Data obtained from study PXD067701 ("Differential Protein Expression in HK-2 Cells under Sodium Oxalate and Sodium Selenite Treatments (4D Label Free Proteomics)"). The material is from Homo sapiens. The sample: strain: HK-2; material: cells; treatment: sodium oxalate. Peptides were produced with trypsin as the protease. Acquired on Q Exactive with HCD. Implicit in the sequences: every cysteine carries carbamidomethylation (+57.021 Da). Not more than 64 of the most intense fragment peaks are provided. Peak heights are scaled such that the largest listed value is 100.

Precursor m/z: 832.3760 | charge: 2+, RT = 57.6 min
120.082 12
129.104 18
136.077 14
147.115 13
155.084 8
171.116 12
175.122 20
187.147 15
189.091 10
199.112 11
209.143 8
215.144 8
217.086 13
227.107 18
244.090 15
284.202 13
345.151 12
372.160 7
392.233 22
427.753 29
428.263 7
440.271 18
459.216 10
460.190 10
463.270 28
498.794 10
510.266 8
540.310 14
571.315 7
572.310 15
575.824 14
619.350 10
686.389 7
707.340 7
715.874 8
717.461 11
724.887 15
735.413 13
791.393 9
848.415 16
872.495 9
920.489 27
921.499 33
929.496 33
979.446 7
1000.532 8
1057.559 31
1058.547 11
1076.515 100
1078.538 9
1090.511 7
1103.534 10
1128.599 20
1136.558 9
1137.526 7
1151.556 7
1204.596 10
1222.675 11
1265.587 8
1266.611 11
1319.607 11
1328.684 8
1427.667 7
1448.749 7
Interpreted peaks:
ion	m/z
y1 +R	175.122
y6	791.393
y7 +G	848.415
y8 +M	979.446
y9 +P	1076.515
y10 +Q	1204.596
y11 +D	1319.607
b2 +SE	217.086
b3 +Q	345.151
a2	189.091
Best candidate: SEQDQPMGGWEMIR
Probability: 0.99
Modifications: none
Chemical formula: C69H106N20O24S2
Precursor error: +14.7 ppm
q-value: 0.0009
Protein: Lamin-B1 (LMNB1, P20700)
Location: 460-473
Species: Homo sapiens
Precursor neutral mass: 1662.737 Da
Order not fixed by the main ion series: S1-E2, G9-I13